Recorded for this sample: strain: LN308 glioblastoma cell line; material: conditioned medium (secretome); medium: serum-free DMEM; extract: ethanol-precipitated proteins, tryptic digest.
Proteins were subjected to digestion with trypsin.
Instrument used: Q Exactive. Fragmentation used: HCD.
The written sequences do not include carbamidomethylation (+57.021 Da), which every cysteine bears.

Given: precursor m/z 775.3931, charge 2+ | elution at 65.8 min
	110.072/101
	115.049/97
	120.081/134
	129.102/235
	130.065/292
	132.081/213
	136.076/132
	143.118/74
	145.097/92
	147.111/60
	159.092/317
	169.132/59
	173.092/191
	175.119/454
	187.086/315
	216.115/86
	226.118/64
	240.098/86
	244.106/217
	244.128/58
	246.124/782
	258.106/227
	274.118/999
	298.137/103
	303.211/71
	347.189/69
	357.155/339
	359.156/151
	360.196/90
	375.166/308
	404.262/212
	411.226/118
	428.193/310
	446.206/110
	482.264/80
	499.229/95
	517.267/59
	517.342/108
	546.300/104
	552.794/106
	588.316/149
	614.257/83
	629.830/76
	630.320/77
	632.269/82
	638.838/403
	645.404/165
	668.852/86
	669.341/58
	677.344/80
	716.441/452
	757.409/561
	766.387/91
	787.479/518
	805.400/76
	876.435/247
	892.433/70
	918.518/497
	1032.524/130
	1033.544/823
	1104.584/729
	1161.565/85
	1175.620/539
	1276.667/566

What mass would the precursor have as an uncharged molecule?
Applying (m/z − 1.00728) × 2 yields 1548.772 Da.

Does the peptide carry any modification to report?
No, none to report.

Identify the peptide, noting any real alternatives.
SWTAADMAAQITKR - very high

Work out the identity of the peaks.
internal TA-28 = 145.097 | imm(W) = 159.092 | internal TA = 173.092 | y1 = 175.119 | internal TAA-18 = 226.118 | internal TAA = 244.128 | a2 = 246.124 | internal AAD = 258.106 | b2 = 274.118 | y2 = 303.211 | b3-18 = 357.155 | internal TAAD = 359.156 | b3 = 375.166 | y3 = 404.262 | b4-18 = 428.193 | b4 = 446.206 | b5-18 = 499.229 | y4 = 517.342 | y10^2+ = 552.794 | y11^2+ = 588.316 | b6-18 = 614.257 | y12-18^2+ = 629.830 | y12-17^2+ = 630.320 | b6 = 632.269 | y12^2+ = 638.838 | y5 = 645.404 | y6 = 716.441 | prec-18^2+ = 766.387 | y7 = 787.479 | y8 = 918.518 | y9 = 1033.544 | y10 = 1104.584 | y11 = 1175.620 | y12 = 1276.667

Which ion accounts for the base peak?
What appears at m/z 274.118 is b2, namely the first 2 residues (SW), charge 1+.

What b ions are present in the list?
b2, b3, b4 and b6.

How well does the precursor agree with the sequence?
The calculated m/z comes out at 775.3932, for an error of -0.1 ppm.

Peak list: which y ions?
y1, y2, y3, y4, y5, y6, y7, y8, y9, y10, y11 and y12.